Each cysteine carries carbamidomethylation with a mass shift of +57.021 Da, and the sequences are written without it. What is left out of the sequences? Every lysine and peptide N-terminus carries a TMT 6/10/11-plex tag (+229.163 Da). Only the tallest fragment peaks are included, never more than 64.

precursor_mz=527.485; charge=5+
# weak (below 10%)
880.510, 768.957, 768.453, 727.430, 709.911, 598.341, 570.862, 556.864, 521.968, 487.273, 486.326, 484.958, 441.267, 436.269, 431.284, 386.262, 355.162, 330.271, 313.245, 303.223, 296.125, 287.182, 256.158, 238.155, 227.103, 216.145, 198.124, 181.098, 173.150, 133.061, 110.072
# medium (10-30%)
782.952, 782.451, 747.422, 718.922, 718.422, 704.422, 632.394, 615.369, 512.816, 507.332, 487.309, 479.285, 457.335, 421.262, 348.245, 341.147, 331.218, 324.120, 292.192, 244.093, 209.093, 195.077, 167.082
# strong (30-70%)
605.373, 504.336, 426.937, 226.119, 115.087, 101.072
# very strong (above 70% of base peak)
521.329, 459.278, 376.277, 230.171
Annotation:
ion	m/z
y1 +K	376.277
y2 +Q	504.336
y3 +Q	632.394
y4 +D	747.422
b1 +T	331.218
b2 +Q	459.278
b5^2+ +PQK	521.329
b6^2+ +V	570.862
y2-H2O	486.326
y2-NH3	487.309
y3-NH3	615.369
b2-H2O	441.267
b5-NH3^2+	512.816
b7-H3PO4^2+	605.373
b9-H3PO4^2+	718.422
b10-H3PO4^2+	782.451
a1	303.223
a2	431.284
internal-QP-CO	198.124
internal-PE-H2O	209.093
internal-QP	226.119
internal-PE	227.103
internal-QD	244.093
internal-PQD	341.147
internal-PEQ	355.162
internal-KV	457.335
immonium Q	101.072
whole tag	230.171
b9-H3PO4^2+ iso1	718.922
b10-H3PO4^2+ iso1	782.952
Assignment: TQPQKVS[Phospho]PEQPQDQQK
Assignment confidence: very strong, 99%
Modified residues: phosphorylation on S7
Matched intensity: 67%
Cleavages seen: 8 of 15
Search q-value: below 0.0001
Species: Mus musculus
Neutral mass: 2632.389 Da
Residues the ladder does not order: P3-K5, S7-Q12

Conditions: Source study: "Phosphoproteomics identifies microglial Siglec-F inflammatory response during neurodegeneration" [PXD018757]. Source species: Mus musculus. Sample conditions: method: TMT labelled, phosphopeptide enrichment, LC-MS/MS. Proteolysis was carried out with trypsin. Fragmentation used: HCD.